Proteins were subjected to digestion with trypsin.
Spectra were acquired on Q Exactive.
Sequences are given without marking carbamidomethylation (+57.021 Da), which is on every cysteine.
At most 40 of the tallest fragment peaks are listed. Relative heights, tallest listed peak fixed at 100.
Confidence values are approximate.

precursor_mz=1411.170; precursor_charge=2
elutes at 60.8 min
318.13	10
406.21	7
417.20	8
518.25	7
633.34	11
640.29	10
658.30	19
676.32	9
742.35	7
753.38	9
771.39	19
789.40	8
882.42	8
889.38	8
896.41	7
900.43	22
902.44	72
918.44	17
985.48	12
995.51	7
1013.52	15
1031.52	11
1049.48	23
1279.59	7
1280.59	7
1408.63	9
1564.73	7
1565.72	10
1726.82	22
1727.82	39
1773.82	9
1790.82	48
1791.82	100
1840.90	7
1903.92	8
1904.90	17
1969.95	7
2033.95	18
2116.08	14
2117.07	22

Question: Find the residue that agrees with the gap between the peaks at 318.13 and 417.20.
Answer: The match is valine (V): gap 99.07, residue mass 99.07.

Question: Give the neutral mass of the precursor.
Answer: The neutral mass is 2820.325 Da, from (m/z − 1.00728) × 2.

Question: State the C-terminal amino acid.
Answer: K = lysine.

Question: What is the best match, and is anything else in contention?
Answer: TTDVTGTIELPEGVEMVM[+15.9949]PGDNIQMK - 0.98

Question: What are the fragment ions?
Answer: 318.13 [b3] | 406.21 [y3] | 417.20 [b4] | 518.25 [b5] | 633.34 [y5] | 658.30 [b7-H2O] | 676.32 [b7] | 771.39 [b8-H2O] | 789.40 [b8] | 900.43 [b9-H2O] | 902.44 [y8] | 918.44 [b9] | 985.48 [y9-CH4SO] | 1013.52 [b10-H2O] | 1031.52 [b10] | 1049.48 [y9] | 1279.59 [y11] | 1280.59 [y11 iso1] | 1408.63 [y12] | 1564.73 [y14] | 1565.72 [y14 iso1] | 1726.82 [y16-CH4SO] | 1727.82 [y16-CH4SO iso1] | 1790.82 [y16] | 1791.82 [y16 iso1]

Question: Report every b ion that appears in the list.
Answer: b3, b4, b5, b7, b8, b9 and b10.